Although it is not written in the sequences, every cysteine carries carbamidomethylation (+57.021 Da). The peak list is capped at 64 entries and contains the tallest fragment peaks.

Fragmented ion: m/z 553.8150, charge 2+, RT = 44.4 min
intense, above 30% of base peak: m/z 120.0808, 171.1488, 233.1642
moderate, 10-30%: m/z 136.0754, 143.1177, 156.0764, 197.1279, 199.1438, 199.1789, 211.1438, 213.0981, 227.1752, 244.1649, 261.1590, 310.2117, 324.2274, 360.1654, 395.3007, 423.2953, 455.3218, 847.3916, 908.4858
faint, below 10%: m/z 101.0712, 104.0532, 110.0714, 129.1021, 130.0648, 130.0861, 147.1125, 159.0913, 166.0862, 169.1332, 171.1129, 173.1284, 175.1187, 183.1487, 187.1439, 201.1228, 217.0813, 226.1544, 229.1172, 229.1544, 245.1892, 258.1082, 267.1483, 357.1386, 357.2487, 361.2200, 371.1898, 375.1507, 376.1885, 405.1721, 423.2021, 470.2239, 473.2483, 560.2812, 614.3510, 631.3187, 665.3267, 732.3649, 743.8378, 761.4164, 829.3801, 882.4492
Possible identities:
- VVFFQELPK 99%
PTMs: none; Elemental formula: C55H83N11O13; Calculated mass: 1105.6172 Da; Error: -1.6 ppm; Bonds covered: 6 of 8; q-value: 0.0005; Order not fixed by the main ion series: Q5-E6
Assigned peaks: imm(Q) at 101.07, imm(F) at 120.08, y1-H2O at 129.10, y1-NH3 at 130.09, y1 at 147.11, a2 at 171.15, b2 at 199.14, y2-H2O at 226.15, y2 at 244.16, y3 at 357.25, QEL internal at 371.19, FFQ internal at 423.20, y5 at 614.35, b6-H2O at 732.36, y6 at 761.42, y7 at 908.49

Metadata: The biological material was derived from Arabidopsis thaliana. The sample: material: anthers; time: flower stage 12-15; genotype: QQS overexpression (35S:QQS-Flag); extract: anti-FLAG immunoprecipitation. Peptides were generated by digestion with trypsin. Acquisition details: instrument LTQ, fragmentation HCD.